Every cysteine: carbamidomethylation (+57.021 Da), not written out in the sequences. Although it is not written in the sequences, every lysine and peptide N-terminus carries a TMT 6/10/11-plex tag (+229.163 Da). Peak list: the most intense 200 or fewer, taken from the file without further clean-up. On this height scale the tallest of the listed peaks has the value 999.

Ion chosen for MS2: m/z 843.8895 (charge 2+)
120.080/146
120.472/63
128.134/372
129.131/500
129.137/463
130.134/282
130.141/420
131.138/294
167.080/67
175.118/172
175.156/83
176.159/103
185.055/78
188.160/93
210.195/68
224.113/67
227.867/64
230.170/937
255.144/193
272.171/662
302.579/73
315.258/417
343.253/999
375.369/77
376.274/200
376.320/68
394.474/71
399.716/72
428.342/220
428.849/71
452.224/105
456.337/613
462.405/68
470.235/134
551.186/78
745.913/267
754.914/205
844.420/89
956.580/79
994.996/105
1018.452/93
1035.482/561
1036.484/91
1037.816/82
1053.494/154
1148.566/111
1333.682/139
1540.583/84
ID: LIPGS[Phospho]NLDS[Phospho]EPR - 0.90
Mods: phosphorylation on S5 and phosphorylation on S9; Theoretical neutral mass: 1685.7630 Da; Error: +0.9 ppm; Intensity explained: 65%; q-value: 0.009; Source protein: Protein GOLM2 (GOLM2, Q6P4E1); Organism: Homo sapiens; Observed mass: 1685.764 Da
Peak identities: 175.118 [y1], 272.171 [y2], 343.253 [b1], 456.337 [b2], 255.144 [y2-17], 470.235 [y4-98], 551.186 [y4-17], 315.258 [a1], 428.342 [a2], 230.170 [tag ion], 128.134 [tag reporter], 129.131 [tag reporter], 129.137 [tag reporter], 130.134 [tag reporter], 130.141 [tag reporter], 131.138 [tag reporter]

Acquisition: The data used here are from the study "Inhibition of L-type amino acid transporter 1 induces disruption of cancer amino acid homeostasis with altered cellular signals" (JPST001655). The sample derives from Homo sapiens. Conditions of this sample: material: biliary tract cancer cells; strain: KKU-100; time: 30 min; extract: Fe(III)-IMAC phosphopeptide enrichment. Digestion protease: trypsin. The mass spectrometer was Q Exactive.